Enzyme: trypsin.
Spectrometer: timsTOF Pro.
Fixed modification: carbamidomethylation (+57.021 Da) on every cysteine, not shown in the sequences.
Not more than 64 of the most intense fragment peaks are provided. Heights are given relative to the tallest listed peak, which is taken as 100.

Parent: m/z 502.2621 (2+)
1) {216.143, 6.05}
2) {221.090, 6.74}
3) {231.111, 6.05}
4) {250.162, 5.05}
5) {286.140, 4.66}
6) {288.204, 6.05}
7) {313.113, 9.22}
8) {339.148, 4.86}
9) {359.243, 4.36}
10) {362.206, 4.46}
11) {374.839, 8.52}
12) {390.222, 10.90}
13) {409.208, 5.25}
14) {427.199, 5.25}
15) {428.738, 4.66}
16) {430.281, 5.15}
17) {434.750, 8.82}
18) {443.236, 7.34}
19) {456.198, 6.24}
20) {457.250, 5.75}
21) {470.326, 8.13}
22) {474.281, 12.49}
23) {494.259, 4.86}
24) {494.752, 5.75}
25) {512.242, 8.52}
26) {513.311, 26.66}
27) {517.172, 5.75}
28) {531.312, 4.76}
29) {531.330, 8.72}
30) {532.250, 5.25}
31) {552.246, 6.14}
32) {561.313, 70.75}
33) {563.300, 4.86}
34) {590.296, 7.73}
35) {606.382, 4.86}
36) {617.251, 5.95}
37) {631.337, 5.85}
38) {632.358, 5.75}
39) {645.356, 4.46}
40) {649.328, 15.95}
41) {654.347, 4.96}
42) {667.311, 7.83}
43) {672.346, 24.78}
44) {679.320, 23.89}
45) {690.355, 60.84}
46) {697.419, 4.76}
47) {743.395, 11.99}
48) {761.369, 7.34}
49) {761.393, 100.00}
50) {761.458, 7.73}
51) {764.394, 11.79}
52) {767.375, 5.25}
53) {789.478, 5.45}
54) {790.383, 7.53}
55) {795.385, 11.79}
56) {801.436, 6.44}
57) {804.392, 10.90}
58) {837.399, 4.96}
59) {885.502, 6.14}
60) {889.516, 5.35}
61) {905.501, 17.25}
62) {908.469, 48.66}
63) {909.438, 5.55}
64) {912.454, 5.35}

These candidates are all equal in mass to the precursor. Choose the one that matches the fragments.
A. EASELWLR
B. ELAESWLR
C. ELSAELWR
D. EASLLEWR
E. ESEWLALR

Option B: ELAESWLR. Matching the b and y ions to the spectrum gives 2 for A, 5 for B, 2 for C, 0 for D and 2 for E.

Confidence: confident
What each peak is: 288.20 y2 | 474.28 y3 | 561.31 y4 | 690.36 y5 | 761.39 y6 | 457.25 y3-NH3 | 672.35 y5-H2O | 428.74 y7-H2O++